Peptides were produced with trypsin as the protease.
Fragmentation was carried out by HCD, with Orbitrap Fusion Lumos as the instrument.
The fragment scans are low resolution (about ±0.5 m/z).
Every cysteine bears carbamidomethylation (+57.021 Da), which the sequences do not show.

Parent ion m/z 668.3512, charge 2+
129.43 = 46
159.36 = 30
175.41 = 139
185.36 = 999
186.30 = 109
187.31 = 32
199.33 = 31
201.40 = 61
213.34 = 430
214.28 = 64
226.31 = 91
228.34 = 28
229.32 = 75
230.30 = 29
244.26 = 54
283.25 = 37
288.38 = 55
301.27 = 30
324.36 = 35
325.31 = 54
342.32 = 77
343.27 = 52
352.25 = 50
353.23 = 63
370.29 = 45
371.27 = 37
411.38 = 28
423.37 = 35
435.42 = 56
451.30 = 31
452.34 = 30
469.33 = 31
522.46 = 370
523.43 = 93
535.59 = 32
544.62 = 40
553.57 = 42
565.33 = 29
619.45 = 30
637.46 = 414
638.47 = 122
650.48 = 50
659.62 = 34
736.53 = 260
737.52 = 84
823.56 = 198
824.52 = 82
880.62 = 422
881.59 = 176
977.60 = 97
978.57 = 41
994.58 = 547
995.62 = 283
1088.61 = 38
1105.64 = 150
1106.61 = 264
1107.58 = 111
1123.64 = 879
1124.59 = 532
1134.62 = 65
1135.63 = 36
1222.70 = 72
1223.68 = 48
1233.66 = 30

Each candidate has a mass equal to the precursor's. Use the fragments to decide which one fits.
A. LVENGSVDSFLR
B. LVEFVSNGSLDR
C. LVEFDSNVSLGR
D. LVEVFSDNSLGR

Which one? A, LVENGSVDSFLR.

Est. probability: 99%
Identified fragments: y1 = 175.41, a2 = 185.36, b2 = 213.34, y2 = 288.38, b3-H2O = 324.36, b3-NH3 = 325.31, b3 = 342.32, y3 = 435.42, y4 = 522.46, y4 13C = 523.43, y5-H2O = 619.45, y5 = 637.46, y5 13C = 638.47, precursor-H2O^2+ = 659.62, y6 = 736.53, y6 13C = 737.52, y7 = 823.56, y7 13C = 824.52, y8 = 880.62, y8 13C = 881.59, y9-NH3 = 977.60, y9-NH3 13C = 978.57, y9 = 994.58, y9 13C = 995.62, y10-H2O = 1105.64, y10-NH3 = 1106.61, y10-NH3 13C = 1107.58, y10 = 1123.64, y10 13C = 1124.59, y11 = 1222.70, y11 13C = 1223.68